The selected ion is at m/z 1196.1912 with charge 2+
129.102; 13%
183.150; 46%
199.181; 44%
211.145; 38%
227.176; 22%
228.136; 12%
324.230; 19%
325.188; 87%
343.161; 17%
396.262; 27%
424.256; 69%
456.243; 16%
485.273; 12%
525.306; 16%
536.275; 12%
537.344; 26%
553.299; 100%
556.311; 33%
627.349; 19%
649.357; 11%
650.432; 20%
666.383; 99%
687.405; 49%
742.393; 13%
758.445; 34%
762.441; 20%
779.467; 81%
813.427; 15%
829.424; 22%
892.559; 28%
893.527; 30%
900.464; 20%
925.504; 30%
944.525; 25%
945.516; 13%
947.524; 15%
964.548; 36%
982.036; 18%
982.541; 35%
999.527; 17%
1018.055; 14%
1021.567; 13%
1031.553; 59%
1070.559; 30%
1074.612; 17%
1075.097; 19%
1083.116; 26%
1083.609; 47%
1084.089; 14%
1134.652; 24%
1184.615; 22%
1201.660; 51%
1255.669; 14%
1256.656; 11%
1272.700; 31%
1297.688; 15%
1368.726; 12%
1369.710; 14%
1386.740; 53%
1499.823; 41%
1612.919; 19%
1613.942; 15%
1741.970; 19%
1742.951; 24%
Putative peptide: LIPINVEILNAGISWAKENLAL - near certain, 99%
Modifications: none; Molecular formula: C111H183N27O31; Calculated monoisotopic mass: 2390.3573 Da; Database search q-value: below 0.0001; Residues whose order the peaks leave open: I4-V6, G12-I13, K17-L22
Assignments: 687.405 -> y6, 758.445 -> y7, 944.525 -> y8, 1031.553 -> y9, 1201.660 -> y11, 1272.700 -> y12, 1386.740 -> y13, 1499.823 -> y14, 1612.919 -> y15, 1741.970 -> y16, 1083.116 -> y20²⁺, 227.176 -> b2, 324.230 -> b3, 650.432 -> b6, 779.467 -> b7, 892.559 -> b8, 1184.615 -> y11-NH3, 1255.669 -> y12-NH3, 1368.726 -> y13-H2O, 1369.710 -> y13-NH3, 762.441 -> b7-NH3, 199.181 -> a2, 325.188 -> int(PIN), 343.161 -> int(NVE), 424.256 -> int(PINV), 485.273 -> int(KENL), 553.299 -> int(PINVE), 666.383 -> int(PINVEI), 1083.609 -> y20²⁺ 13C

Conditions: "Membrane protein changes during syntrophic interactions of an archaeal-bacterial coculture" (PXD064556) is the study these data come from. Species listed for the study: Nitratidesulfovibrio vulgaris str. Hildenborough and Methanococcus maripaludis S2. Conditions of this sample: treatment: monoculture; material: whole cells; medium: CCMA medium, anaerobic, 37 °C; time: stationary phase. The digesting enzyme was trypsin. Peptides were fragmented with HCD and the spectra were recorded on Orbitrap Exploris 480.